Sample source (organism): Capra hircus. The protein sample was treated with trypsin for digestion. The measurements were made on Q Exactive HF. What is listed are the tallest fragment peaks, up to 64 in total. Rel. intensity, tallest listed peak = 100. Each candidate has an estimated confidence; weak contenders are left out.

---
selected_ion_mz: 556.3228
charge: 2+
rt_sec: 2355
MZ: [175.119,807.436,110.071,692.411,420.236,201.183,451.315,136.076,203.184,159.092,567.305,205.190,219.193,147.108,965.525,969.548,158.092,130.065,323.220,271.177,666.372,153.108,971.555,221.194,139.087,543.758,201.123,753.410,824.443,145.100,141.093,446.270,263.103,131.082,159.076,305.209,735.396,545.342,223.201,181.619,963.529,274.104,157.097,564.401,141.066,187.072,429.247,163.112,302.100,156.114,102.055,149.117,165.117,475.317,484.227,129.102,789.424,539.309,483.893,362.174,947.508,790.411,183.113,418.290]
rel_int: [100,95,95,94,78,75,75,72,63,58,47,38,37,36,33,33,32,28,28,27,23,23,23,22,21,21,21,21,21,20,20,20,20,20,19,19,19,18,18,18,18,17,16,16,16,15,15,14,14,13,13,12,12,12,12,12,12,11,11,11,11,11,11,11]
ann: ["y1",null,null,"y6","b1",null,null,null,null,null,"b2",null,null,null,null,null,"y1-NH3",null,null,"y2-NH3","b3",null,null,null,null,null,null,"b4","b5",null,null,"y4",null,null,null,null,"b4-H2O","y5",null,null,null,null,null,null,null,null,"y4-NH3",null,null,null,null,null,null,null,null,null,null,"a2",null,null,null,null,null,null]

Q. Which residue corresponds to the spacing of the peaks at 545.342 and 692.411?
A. Gap of 147.069 observed, consistent with residue mass 147.068 for phenylalanine (F).

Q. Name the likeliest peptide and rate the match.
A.
1. (itraq8)-DFVSALR (very high)

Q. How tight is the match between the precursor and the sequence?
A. Compared with the calculated m/z (556.3243), the error amounts to -2.7 ppm.

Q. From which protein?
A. ARF guanine nucleotide exchange factor 1 (ARFGEF1, A0A452EAI8), residues 788 to 794; it is shared, with other genes numbering 7.

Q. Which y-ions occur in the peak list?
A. y1, y4, y5 and y6.